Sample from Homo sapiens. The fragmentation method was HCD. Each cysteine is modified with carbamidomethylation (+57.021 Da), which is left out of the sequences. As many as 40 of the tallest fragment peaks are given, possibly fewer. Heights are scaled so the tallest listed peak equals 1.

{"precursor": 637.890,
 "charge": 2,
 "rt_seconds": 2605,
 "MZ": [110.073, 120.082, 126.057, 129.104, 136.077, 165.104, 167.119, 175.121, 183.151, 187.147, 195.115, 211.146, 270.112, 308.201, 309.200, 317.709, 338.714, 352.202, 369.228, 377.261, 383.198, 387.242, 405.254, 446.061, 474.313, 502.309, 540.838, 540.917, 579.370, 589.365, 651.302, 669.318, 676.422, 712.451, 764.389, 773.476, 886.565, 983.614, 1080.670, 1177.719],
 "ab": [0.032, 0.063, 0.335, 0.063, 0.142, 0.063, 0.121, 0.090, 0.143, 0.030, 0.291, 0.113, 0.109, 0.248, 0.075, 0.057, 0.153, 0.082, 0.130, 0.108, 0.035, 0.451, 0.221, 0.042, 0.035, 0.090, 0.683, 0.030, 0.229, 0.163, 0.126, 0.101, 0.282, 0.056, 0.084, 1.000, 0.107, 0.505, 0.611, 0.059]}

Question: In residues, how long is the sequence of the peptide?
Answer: Peptide length = 12 residues.

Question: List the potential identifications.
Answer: PPPPLPPPLPPR
Posterior probability: 0.99

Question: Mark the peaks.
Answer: 167.119 a2, 175.121 y1, 183.151 internal-PL-CO, 195.115 b2, 211.146 internal-PL, 308.201 internal-PPL, 338.714 y6++, 352.202 y3-NH3, 369.228 y3, 387.242 y7++, 405.254 internal-PPPL, 474.313 a5, 502.309 b5, 540.838 y10++, 579.370 y5, 589.365 y11++, 676.422 y6, 773.476 y7, 886.565 y8, 983.614 y9, 1080.670 y10, 1177.719 y11

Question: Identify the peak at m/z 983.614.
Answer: m/z 983.614 = y9; the last 9 residues (PLPPPLPPR), charge 1+.